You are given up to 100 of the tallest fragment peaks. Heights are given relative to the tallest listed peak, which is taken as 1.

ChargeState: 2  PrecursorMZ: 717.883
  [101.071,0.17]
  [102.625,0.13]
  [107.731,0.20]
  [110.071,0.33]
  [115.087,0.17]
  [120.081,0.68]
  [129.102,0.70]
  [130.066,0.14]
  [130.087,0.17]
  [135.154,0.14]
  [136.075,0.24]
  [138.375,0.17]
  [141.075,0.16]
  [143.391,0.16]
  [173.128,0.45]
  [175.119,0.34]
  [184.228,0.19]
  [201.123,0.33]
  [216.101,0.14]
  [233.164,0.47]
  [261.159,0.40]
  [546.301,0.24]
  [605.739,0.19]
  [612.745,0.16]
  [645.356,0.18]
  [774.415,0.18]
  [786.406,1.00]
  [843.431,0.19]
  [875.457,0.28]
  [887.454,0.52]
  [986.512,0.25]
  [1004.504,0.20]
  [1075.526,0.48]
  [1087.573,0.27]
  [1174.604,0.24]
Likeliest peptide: FLVAETEVGNISR (confidence 99%)
Mods: none | Elemental formula: C63H103N17O21 | Calculated mass: 1433.7514 Da | Share of listed intensity explained: 36% | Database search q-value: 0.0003 | From protein: SAM-dependent MTase RsmB/NOP-type domain-containing protein (ASPBRDRAFT_120071, A0A1L9URL2) | Protein positions: 127-139 | Protein's organism: Aspergillus brasiliensis | Residues the ladder does not order: F1-L2, G9-S12
Ions assigned:
immonium F	120.081
y1+	175.119
a2+	233.164
b2+	261.159
y5+	546.301
y6+	645.356
y7+	774.415
y8+	875.457
y9+	1004.504
y10+	1075.526
y11+	1174.604

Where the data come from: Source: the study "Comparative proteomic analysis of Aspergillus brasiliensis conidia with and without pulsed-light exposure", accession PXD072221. Material from Aspergillus brasiliensis CBS 101740 was analysed. Sample conditions: strain: CBS 101740; material: conidia; treatment: pulsed light; dose: 1.24 J/cm2. enzyme=trypsin. Run on Q Exactive HF.